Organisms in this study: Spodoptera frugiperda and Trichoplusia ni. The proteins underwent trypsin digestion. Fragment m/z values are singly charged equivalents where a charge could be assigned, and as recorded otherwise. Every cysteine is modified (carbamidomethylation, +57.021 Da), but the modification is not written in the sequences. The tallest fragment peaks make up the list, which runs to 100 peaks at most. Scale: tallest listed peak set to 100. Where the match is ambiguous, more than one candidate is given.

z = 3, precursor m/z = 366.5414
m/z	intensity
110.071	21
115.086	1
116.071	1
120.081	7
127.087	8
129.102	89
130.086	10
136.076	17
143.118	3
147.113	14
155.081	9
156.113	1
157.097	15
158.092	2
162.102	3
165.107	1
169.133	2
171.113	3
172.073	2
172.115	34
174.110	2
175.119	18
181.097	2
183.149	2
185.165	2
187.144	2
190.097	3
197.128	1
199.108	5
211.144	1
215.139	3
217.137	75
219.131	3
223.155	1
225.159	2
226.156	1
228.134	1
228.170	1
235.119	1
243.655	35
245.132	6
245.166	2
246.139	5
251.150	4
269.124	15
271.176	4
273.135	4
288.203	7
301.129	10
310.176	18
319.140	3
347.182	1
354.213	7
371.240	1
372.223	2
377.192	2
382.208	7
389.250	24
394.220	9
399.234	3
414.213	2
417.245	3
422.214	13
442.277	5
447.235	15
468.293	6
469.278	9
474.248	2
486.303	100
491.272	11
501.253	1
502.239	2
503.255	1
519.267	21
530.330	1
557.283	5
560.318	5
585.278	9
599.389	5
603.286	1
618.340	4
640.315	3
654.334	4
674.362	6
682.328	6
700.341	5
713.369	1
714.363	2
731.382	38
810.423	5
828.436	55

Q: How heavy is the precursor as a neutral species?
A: A neutral mass of 1096.602 Da follows from (m/z − 1.00728) × 3.

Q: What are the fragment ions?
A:
147.113  y1
310.176  y2
447.235  y3
560.318  y4
674.362  y5
731.382  y6
828.436  y7
157.097  b2
130.086  y1-NH3
714.363  y6-NH3
129.102  a2
269.124  internal-PGN
382.208  internal-IPGN
414.213  internal-LHY
422.214  internal-GNLH
519.267  internal-PGNLH
682.328  internal-PGNLHY
110.071  imm H
136.076  imm Y

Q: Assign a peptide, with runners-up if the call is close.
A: GVIPGNLHYK (confident)

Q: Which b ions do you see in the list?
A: b2.